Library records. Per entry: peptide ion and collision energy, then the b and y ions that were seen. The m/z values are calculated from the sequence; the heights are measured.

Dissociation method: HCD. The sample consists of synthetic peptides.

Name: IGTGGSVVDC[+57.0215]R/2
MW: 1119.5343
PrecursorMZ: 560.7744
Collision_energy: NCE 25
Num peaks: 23
171.113 36 b(2)
175.119 7 y(1)
272.160 33 b(3)
329.182 11 b(4)
335.150 94 y(2)
386.203 6 b(5)
396.687 3 y(7)++
425.198 7 y(8)++
450.177 52 y(3)
473.235 4 b(6)
475.722 79 y(9)++
504.232 40 y(10)++
549.245 100 y(4)
572.304 9 b(7)
648.313 53 y(5)
671.372 5 b(8)
735.345 46 y(6)
786.399 19 b(9)
792.367 60 y(7)
849.388 95 y(8)
946.430 1 b(10)
950.436 36 y(9)
1007.457 73 y(10)

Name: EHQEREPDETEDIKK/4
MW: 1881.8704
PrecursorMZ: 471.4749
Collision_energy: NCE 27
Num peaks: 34
147.113 20 y(1)
194.650 88 y(3)++
252.163 26 y(4)++
267.109 32 b(2)
275.208 29 y(2)
316.684 11 y(5)++
358.849 3 y(9)+++
367.208 32 y(6)++
388.292 29 y(3)
395.167 5 b(3)
405.180 7 b(6)++
417.846 3 b(10)+++
431.729 4 y(7)++
453.707 9 b(7)++
453.897 4 y(11)+++
496.911 14 y(12)+++
503.319 100 y(4)
511.220 58 b(8)++
524.210 2 b(4)
537.769 12 y(9)++
539.597 29 y(13)+++
575.742 89 b(9)++
579.596 17 b(14)+++
585.283 17 y(14)+++
626.265 34 b(10)++
632.361 66 y(5)
690.787 10 b(11)++
733.409 22 y(6)
744.862 3 y(12)++
748.300 25 b(12)++
804.842 2 b(13)++
809.354 5 b(6)
862.452 2 y(7)
1150.476 2 b(9)

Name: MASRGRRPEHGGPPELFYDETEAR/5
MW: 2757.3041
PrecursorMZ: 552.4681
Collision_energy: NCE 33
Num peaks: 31
175.119 5 y(1)
238.627 1 y(4)++
246.156 11 y(2)
360.662 1 y(6)++
375.199 6 y(3)
408.224 1 b(7)++
412.544 1 b(11)+++
431.551 18 b(12)+++
442.193 3 y(7)++
463.902 19 b(13)+++
476.246 16 y(4)
496.253 6 b(14)+++
515.727 1 y(8)++
521.272 3 b(9)++
539.267 100 b(15)+++
576.962 50 b(16)+++
589.802 1 b(10)++
605.289 19 y(5)
618.312 1 b(11)++
625.985 9 b(17)+++
646.823 5 b(12)++
680.339 1 b(18)+++
695.349 2 b(13)++
718.681 3 b(19)+++
720.316 33 y(6)
762.354 1 y(13)++
808.397 25 b(15)++
864.939 9 b(16)++
883.379 20 y(7)
938.473 1 b(17)++
1030.448 4 y(8)

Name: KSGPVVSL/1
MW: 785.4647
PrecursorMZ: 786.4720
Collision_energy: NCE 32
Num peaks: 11
216.134 5 b(2)
219.134 6 y(2)
273.156 5 b(3)
318.202 12 y(3)
370.208 3 b(4)
469.277 47 b(5)
514.324 19 y(5)
568.345 100 b(6)
571.345 16 y(6)
655.377 31 b(7)
658.377 7 y(7)

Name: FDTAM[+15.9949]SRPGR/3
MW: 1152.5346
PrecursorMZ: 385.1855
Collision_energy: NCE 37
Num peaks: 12
165.100 3 y(3)++
175.119 74 y(1)
232.140 6 y(2)
243.151 32 y(4)++
263.103 16 b(2)
286.667 41 y(5)++
329.193 100 y(3)
360.185 8 y(6)++
395.703 9 y(7)++
446.227 28 y(8)++
503.740 12 y(9)++
572.326 9 y(5)

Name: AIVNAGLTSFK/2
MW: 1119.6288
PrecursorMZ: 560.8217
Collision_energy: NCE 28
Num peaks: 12
147.113 47 y(1)
185.128 100 b(2)
284.197 22 b(3)
294.181 10 y(2)
398.240 9 b(4)
468.761 31 y(9)++
469.277 14 b(5)
482.261 12 y(4)
652.366 62 y(6)
723.404 49 y(7)
837.446 84 y(8)
936.515 93 y(9)

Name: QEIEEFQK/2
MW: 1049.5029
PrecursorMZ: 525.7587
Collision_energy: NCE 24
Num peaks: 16
147.113 24 y(1)
258.108 21 b(2)
275.171 12 y(2)
340.666 1 y(5)++
371.193 6 b(3)
397.208 34 y(6)++
422.240 34 y(3)
461.729 1 y(7)++
500.235 1 b(4)
551.282 63 y(4)
629.278 2 b(5)
680.325 100 y(5)
776.346 3 b(6)
793.409 68 y(6)
904.405 3 b(7)
922.452 9 y(7)

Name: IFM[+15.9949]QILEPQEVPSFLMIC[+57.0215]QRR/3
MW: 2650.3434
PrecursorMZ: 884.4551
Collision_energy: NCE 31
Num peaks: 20
175.119 2 y(1)
261.160 6 b(2)
408.195 9 b(3)
536.254 18 b(4)
649.338 8 b(5)
654.339 6 y(10)++
703.873 7 y(11)++
762.422 2 b(6)
768.395 2 y(12)++
832.424 3 y(13)++
863.434 4 y(6)
880.950 100 y(14)++
891.464 2 b(7)
945.472 31 y(15)++
1002.014 77 y(16)++
1058.556 19 y(17)++
1122.585 13 y(18)++
1123.586 11 y(8)
1196.103 3 y(19)++
1307.671 2 y(10)